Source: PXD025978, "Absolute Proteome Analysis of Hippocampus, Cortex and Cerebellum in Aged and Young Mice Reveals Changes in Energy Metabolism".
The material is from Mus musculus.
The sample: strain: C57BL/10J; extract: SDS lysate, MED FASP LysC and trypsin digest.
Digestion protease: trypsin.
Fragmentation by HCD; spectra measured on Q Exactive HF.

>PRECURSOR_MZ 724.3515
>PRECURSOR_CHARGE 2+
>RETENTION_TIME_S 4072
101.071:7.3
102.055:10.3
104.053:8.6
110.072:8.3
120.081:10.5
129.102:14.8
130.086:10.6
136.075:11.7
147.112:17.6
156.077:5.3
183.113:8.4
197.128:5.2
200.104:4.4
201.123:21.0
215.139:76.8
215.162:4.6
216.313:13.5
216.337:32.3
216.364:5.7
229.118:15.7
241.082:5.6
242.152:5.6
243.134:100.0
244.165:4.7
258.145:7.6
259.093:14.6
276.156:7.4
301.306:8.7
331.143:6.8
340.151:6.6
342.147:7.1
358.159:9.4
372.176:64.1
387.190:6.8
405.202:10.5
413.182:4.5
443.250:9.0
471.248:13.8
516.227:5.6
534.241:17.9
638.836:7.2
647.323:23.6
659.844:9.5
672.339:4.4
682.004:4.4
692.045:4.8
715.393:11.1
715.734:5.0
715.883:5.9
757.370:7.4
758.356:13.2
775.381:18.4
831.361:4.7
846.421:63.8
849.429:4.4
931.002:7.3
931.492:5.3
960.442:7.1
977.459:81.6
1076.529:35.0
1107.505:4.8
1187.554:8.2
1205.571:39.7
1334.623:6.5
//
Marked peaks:
147.112 → y1+ +K
276.156 → y2+ +E
405.202 → y3+ +E
534.241 → y4+ +E
647.323 → y5+ +L
775.381 → y6+ +Q
846.421 → y7+ +A
977.459 → y8+ +M
1076.529 → y9+ +V
1205.571 → y10+ +E
1334.623 → y11+ +E
243.134 → b2+ +LE
372.176 → b3+ +E
471.248 → b4+ +V
129.102 → y1-H2O+
130.086 → y1-NH3+
258.145 → y2-H2O+
387.190 → y3-H2O+
516.227 → y4-H2O+
757.370 → y6-H2O+
758.356 → y6-NH3+
960.442 → y8-NH3+
1187.554 → y10-H2O+
215.139 → a2+
443.250 → a4+
200.104 → int(AQ)
201.123 → int(EV-CO)
229.118 → int(EV)
241.082 → int(EE-H2O)
242.152 → int(QL)
259.093 → int(EE)
331.143 → int(MAQ)
340.151 → int(EEV-H2O)
358.159 → int(EEV)
101.071 → immonium Q
102.055 → immonium E
104.053 → immonium M
Candidates:
  LEEVMAQLEEEK (firm)
Modifications: none | Elemental formula: C61H102N14O24S | Calculated monoisotopic mass: 1446.6912 Da | Error: -1.9 ppm | Cleavages seen: 11 of 11 | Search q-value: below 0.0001 | Source protein: Cortactin-binding protein 2 (Cttnbp2, B9EJA2) | Position in protein: 191-202 | Precursor neutral mass: 1446.688 Da